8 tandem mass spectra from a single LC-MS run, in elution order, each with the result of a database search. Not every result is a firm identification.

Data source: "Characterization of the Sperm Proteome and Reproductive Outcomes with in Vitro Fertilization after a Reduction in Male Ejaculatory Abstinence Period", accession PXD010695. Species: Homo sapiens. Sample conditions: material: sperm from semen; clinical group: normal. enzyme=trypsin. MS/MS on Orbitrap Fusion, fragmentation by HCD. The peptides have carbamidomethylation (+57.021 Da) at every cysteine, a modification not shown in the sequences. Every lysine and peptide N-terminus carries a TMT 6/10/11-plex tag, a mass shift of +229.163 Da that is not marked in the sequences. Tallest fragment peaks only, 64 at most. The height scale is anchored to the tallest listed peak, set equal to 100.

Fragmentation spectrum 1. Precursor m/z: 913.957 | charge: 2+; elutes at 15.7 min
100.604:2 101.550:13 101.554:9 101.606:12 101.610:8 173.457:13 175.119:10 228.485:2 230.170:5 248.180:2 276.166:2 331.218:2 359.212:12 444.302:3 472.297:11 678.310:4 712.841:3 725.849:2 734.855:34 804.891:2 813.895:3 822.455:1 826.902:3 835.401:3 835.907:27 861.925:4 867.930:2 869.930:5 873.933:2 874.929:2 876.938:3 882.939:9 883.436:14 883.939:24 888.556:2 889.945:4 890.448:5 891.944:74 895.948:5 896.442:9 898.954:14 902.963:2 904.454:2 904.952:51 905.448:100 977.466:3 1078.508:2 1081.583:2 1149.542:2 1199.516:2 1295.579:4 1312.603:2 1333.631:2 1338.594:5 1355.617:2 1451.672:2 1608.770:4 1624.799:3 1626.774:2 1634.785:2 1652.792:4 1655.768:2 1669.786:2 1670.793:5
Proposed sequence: none found

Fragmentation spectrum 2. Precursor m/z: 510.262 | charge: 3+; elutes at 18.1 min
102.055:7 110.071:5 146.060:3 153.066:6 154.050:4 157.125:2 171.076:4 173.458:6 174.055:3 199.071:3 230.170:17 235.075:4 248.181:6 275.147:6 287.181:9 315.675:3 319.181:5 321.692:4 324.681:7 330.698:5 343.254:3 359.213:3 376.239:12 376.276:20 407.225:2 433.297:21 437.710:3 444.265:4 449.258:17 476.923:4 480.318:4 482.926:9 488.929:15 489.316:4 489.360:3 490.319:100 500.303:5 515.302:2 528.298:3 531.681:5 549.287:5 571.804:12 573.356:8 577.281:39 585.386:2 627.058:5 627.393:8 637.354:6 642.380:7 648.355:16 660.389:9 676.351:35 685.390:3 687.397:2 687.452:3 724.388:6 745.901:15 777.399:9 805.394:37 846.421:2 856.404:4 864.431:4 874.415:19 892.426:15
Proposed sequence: EW[+31.9898]VESM[+15.9949]GGK 90%
Explained peaks: 102.055 imm. E; 230.170 cleaved tag; 235.075 internal-SM[+15.9949]; 287.181 y4-CH4SO++; 319.181 y4++; 359.213 b1; 376.276 y1; 433.297 y2; 488.929 precursor-CH4SO+++; 490.319 y3; 549.287 a2; 573.356 y4-CH4SO; 577.281 b2; 637.354 y4; 648.355 a3; 660.389 y5-CH4SO; 676.351 b3; 724.388 y5; 777.399 a4; 805.394 b4; 864.431 a5; 874.415 b5-H2O; 892.426 b5

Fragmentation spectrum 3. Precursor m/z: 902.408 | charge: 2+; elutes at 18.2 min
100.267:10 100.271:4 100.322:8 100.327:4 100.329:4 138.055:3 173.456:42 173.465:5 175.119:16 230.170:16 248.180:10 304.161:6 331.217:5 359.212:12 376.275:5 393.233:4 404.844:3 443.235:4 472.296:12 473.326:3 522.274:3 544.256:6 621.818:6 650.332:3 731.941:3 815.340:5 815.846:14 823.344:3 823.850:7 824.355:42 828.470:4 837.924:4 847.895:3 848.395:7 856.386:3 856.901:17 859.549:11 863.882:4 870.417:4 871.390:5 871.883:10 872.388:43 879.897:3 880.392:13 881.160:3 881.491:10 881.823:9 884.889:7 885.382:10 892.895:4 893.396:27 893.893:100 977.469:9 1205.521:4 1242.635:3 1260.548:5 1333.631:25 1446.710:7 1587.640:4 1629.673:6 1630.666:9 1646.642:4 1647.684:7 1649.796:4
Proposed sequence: not identified

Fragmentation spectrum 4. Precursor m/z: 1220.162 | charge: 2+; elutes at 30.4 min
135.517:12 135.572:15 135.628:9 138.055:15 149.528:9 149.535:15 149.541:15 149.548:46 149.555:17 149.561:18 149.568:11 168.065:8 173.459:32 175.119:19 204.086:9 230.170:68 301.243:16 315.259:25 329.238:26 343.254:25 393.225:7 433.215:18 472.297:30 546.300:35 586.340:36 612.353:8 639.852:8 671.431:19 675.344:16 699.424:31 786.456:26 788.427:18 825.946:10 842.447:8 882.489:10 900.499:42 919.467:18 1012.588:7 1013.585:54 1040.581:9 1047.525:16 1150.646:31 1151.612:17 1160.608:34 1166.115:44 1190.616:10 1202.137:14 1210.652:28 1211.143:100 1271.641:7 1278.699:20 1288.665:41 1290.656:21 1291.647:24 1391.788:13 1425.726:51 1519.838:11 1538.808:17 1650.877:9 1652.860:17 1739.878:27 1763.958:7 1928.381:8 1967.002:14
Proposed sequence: IENLSNLHQLQMLELGSNR with an M+1 precursor 99%
Explained peaks: 175.119 y1; 230.170 cleaved tag; 315.259 a1; 343.254 b1; 433.215 y4; 472.297 b2; 546.300 y5; 586.340 b3; 639.852 b9++; 671.431 a4; 675.344 y6; 699.424 b4; 786.456 b5; 788.427 y7; 825.946 b12++; 882.489 b13++; 900.499 b6; 919.467 y8; 1013.585 b7; 1047.525 y9; 1150.646 b8; 1160.608 y10; 1210.652 precursor-H2O++; 1211.143 precursor-NH3++; 1271.641 y11-NH3; 1278.699 b9; 1288.665 y11; 1391.788 b10; 1425.726 y12; 1519.838 b11; 1538.808 y13; 1650.877 b12; 1652.860 y14; 1739.878 y15; 1763.958 b13; 1967.002 y17

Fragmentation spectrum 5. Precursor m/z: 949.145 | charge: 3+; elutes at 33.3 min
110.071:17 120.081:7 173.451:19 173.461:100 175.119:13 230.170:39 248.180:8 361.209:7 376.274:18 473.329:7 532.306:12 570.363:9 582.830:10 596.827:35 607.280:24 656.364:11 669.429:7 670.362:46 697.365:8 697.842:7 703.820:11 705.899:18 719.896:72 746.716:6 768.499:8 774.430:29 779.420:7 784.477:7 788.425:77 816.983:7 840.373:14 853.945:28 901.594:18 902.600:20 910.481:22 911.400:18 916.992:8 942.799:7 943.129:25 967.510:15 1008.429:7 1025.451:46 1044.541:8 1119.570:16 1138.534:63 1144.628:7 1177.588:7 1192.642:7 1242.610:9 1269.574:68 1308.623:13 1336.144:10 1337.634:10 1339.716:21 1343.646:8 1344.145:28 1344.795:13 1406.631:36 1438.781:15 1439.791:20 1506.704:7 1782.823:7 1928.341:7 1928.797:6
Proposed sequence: MMDKVEFVHMLNATMCATTR with an M+1 precursor 99%
Explained peaks: 110.071 imm. H; 120.081 imm. F; 175.119 y1; 230.170 cleaved tag; 361.209 b1; 532.306 b5++; 596.827 b6++; 607.280 b3; 670.362 b7++; 703.820 y12++; 719.896 b8++; 746.716 y17+++; 779.420 b9-H2O++; 788.425 b9++; 840.373 y7; 853.945 b10++; 910.481 b11++; 911.400 y8; 942.799 precursor-H2O+++; 943.129 precursor-NH3+++; 967.510 b12++; 1008.429 y9-NH3; 1025.451 y9; 1044.541 b14-H2O++; 1119.570 y17++; 1138.534 y10; 1192.642 b6; 1242.610 y19++; 1269.574 y11; 1339.716 b7; 1406.631 y12; 1438.781 b8; 1439.791 b8 isotope

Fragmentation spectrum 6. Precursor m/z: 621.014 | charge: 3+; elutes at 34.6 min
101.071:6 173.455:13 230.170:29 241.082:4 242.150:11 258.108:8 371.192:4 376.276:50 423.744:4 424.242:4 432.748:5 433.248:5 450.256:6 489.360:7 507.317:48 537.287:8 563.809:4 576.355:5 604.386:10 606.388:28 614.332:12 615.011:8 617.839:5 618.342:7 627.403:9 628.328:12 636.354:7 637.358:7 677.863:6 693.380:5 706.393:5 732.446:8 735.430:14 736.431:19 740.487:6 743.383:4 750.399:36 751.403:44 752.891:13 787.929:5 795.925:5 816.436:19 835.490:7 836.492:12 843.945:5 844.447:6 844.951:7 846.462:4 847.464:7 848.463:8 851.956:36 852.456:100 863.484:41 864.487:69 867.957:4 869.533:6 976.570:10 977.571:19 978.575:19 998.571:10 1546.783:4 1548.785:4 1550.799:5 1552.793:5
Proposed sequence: GYSVGGLLQEVMK and a sodium ion in place of a proton (+21.982 Da), position not fixed by the fragments 90%
Explained peaks: 101.071 imm. Q; 230.170 cleaved tag; 376.276 y1; 450.256 b2; 507.317 y2; 537.287 b3; 606.388 y3; 615.011 precursor-H2O+++; 618.342 b4-H2O; 636.354 b4; 693.380 b5; 706.393 y11++; 750.399 b6; 787.929 y12++; 835.490 a7; 863.484 b7; 976.570 b8

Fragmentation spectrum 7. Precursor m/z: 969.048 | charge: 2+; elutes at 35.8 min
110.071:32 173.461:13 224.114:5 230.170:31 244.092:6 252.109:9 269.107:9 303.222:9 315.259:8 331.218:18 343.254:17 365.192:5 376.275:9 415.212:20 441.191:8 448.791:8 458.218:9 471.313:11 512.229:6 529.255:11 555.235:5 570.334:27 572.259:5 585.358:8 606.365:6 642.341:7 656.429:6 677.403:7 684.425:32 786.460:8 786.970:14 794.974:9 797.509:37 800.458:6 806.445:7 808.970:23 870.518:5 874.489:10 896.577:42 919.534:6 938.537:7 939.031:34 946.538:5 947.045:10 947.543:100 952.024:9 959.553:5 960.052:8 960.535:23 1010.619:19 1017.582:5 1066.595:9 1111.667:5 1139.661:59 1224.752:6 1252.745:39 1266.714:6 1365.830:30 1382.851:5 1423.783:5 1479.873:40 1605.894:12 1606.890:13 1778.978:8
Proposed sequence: TPIESLFIEATEK with an M+1 precursor 80%
Explained peaks: 230.170 cleaved tag; 303.222 a1; 331.218 b1; 376.275 y1; 606.365 y3; 677.403 y4; 806.445 y5; 870.518 b6; 919.534 y6; 959.553 precursor-H2O++; 960.052 precursor-H2O++ isotope; 1017.582 b7; 1066.595 y7; 1266.714 y9; 1605.894 y12; 1606.890 y12 isotope

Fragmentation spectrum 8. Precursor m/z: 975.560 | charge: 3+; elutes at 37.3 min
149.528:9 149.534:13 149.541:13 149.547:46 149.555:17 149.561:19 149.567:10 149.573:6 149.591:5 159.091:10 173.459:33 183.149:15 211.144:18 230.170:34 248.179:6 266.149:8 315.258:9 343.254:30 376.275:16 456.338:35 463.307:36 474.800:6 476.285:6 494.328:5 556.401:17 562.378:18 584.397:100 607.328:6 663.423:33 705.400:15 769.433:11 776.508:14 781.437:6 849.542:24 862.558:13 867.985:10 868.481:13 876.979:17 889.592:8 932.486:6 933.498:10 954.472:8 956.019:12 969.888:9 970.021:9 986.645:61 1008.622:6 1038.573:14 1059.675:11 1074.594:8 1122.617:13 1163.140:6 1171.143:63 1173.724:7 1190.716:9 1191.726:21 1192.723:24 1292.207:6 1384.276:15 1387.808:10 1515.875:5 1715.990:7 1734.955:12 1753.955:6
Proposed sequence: LLQPPAPIMPLDTNWPLLTVSK plus a sodium ion in place of a proton (+21.982 Da), site not determined 90%
Explained peaks: 159.091 imm. W; 183.149 internal-PI-CO; 211.144 internal-PI; 230.170 cleaved tag; 266.149 internal-PPA; 315.258 a1; 343.254 b1; 376.275 y1; 456.338 b2; 463.307 y2; 476.285 internal-PPAPI; 556.401 a3; 562.378 y3; 584.397 b3; 607.328 internal-PPAPIM; 663.423 y4; 776.508 y5; 849.542 b6; 867.985 y13++; 868.481 y13++ isotope; 889.592 y6; 933.498 y14++; 969.888 precursor-NH3+++; 986.645 y7; 1038.573 y16++; 1059.675 b8; 1122.617 y18++; 1171.143 y19++; 1190.716 b9; 1387.808 y10; 1734.955 y13